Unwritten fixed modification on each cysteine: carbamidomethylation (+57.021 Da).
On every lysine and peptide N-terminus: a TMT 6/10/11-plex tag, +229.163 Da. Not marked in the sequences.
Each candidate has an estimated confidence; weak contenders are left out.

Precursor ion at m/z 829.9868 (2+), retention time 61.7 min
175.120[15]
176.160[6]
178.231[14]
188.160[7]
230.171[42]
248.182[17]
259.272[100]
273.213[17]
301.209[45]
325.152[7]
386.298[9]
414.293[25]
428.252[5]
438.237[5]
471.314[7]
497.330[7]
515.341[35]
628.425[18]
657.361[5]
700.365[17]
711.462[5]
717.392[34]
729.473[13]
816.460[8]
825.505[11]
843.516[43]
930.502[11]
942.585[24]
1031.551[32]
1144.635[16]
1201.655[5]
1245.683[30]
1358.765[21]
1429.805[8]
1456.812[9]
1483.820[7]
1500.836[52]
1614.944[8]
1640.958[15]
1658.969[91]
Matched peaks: y1 175.120 | tag ion 230.171 | a1 273.213 | b1 301.209 | a2 386.298 | b2 414.293 | internal ITNV 428.252 | b3-H2O 497.330 | b3 515.341 | b4 628.425 | y7-NH3 700.365 | b5-H2O 711.462 | y7 717.392 | b5 729.473 | y8 816.460 | b6-H2O 825.505 | b6 843.516 | y9 930.502 | b7 942.585 | y10 1031.551 | y11 1144.635 | y12 1245.683 | y13 1358.765 | prec 1658.969
Likeliest peptide: ALTITNVPGSTLSR, 0.99
Formula: C69[13C]4H128N19[15N]O23; Calculated mass: 1657.9566 Da; Precursor mass error: +1.5 ppm; Intensity explained: 68%; Cleavages seen: 8 of 13; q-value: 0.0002; From protein: Glutamine--fructose-6-phosphate aminotransferase [isomerizing] (glmS, P0CI73); Residues: 367-380; Organism: Bacillus subtilis; Observed mass: 1657.959 Da; Residues the ladder does not order: P8-S13

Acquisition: The biological source of the sample is Bacillus subtilis PY79. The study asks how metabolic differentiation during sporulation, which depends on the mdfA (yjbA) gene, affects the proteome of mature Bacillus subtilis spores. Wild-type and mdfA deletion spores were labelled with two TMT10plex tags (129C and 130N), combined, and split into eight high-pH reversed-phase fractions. Recorded for this sample: strain: PY79; material: mature spores; extract: high pH reversed-phase peptide fraction; fraction: 7. Protease: trypsin. The measurements were made on Orbitrap Fusion.